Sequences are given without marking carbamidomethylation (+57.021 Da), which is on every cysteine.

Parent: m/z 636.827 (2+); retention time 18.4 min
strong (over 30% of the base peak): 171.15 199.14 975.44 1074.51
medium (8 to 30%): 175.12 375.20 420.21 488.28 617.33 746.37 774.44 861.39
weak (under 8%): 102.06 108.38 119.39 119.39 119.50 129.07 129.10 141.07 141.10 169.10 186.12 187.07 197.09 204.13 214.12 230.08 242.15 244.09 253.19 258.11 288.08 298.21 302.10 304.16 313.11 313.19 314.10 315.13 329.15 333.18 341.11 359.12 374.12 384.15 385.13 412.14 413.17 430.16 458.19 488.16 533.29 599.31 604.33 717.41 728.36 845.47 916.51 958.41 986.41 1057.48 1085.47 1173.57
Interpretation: VVVNDEELAER
Reliability: high
Modified residues: none
Formula: C53H89N15O21
Intensity explained: 80%
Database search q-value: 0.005
From protein: Cys/Met metabolism pyridoxal-phosphate-dependent protein (Cthe_2799, A3DJ69)
Location: 217-227
Taxon: Acetivibrio thermocellus
Measured neutral mass: 1271.639 Da
Cleavage: one end was not made by the enzyme
Peak assignments: 102.06 immonium E, 171.15 a2, 175.12 y1, 186.12 internal VN-CO, 199.14 b2, 214.12 internal VN, 230.08 internal ND, 298.21 b3, 304.16 y2, 313.19 internal VVN, 329.15 internal VND, 341.11 internal NDE-H2O, 359.12 internal NDE, 374.12 internal DEE, 375.20 y3, 458.19 internal VNDE, 488.16 internal NDEE, 488.28 y4, 599.31 y5-H2O, 617.33 y5, 728.36 y6-H2O, 746.37 y6, 861.39 y7, 958.41 y8-NH3, 975.44 y8, 1057.48 y9-NH3, 1074.51 y9, 1173.57 y10

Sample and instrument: Enzyme: trypsin. The instrument in this experiment was Q Exactive; ions were fragmented by HCD.